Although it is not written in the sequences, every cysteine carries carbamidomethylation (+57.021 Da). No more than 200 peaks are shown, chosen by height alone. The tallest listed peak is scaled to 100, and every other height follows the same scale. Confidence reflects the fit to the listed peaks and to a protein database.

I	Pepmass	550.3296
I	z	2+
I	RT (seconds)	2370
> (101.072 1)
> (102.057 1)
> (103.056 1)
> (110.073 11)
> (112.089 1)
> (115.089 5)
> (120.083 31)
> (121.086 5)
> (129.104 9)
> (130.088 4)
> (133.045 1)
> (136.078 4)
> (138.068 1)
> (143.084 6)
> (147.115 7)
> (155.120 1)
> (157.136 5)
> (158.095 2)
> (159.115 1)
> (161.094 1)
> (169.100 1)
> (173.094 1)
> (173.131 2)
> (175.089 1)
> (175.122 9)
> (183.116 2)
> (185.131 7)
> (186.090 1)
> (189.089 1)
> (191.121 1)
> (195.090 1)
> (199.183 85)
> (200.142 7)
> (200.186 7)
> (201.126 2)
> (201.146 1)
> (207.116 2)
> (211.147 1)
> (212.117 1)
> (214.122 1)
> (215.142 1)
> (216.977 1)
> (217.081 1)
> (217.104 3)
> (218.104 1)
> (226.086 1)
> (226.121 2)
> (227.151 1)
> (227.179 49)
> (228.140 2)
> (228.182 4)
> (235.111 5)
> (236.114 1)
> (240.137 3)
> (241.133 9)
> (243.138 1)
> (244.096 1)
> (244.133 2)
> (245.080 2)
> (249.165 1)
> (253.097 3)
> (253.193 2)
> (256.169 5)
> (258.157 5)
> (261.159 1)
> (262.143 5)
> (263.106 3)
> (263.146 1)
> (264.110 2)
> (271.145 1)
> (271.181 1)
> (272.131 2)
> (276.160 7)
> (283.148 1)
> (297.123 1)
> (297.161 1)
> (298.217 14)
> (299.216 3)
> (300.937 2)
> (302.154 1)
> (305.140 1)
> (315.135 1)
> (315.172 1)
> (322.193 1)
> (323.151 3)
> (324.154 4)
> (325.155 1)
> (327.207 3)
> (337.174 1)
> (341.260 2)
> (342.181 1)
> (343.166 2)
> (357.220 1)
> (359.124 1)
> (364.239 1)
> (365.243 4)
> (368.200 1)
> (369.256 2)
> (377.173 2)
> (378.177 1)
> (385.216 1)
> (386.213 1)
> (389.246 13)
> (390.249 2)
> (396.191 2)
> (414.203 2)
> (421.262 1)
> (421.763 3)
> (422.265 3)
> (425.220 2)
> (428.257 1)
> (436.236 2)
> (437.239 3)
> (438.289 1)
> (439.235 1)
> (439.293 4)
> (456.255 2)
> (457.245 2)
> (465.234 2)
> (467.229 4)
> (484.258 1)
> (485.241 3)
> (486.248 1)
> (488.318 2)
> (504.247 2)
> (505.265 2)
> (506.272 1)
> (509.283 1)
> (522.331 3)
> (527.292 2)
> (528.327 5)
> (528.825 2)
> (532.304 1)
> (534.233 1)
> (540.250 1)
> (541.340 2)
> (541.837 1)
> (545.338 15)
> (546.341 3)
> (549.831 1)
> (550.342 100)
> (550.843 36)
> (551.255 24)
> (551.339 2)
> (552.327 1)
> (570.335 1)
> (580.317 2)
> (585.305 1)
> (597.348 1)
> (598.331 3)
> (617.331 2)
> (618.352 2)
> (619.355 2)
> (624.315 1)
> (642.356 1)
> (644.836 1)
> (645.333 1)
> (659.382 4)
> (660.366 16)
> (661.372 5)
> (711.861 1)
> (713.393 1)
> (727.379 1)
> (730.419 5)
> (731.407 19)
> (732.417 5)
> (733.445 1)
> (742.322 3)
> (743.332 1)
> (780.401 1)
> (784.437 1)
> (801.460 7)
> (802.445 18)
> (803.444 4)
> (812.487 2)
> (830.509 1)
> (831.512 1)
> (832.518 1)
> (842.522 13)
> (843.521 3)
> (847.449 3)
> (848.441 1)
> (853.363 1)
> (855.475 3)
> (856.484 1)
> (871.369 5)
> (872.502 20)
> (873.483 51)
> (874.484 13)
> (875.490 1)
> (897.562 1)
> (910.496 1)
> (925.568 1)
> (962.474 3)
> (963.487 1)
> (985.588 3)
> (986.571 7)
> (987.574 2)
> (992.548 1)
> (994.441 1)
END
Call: ILAAAN(+0.98)GVIEK
Confidence: very strong
Also possible: none
Chemical formula: C49H86N12O16; Precursor error: +14.7 ppm; Share of listed intensity explained: 45%; Backbone bonds with an ion: 10 of 10; Measured neutral mass: 1098.645 Da; Residues whose order the peaks leave open: none
Matched peaks: 147.115 y1, 276.160 y2, 389.246 y3, 488.318 y4, 545.338 y5, 660.366 y6, 731.407 y7, 802.445 y8, 873.483 y9, 437.239 y9²⁺, 986.571 y10, 227.179 b2, 298.217 b3, 369.256 b4, 129.104 y1-H2O, 130.088 y1-NH3, 642.356 y6-H2O, 713.393 y7-H2O, 784.437 y8-H2O, 855.475 y9-H2O, 199.183 a2, 341.260 a4, 115.089 AA-CO internal, 143.084 AA internal, 157.136 LA-CO internal, 185.131 LA internal, 214.122 AAA internal, 215.142 IE-CO internal, 243.138 IE internal, 244.096 AN(+0.98)G internal, 256.169 LAA internal, 272.131 N(+0.98)GV internal, 315.135 AAN(+0.98)G internal, 327.207 LAAA internal, 343.166 AN(+0.98)GV internal, 385.216 N(+0.98)GVI internal, 102.057 imm E, 200.186 a2 iso1, 228.182 b2 iso1, 390.249 y3 iso1, 546.341 y5 iso1, 661.372 y6 iso1, 732.417 y7 iso1, 803.444 y8 iso1, 856.484 y9-H2O iso1, 874.484 y9 iso1, 875.490 y9 iso2, 987.574 y10 iso1

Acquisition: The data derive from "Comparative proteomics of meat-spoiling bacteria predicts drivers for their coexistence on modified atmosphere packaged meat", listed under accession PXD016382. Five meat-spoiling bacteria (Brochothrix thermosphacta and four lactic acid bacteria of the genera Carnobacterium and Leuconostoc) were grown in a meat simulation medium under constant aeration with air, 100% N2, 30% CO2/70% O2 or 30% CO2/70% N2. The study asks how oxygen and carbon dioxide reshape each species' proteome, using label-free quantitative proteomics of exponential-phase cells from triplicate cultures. Experimental condition: material: bacterial cells; medium: meat simulation medium; time: exponential growth phase. Protease used: trypsin. Note that the data were acquired on Q Exactive HF-X with HCD fragmentation.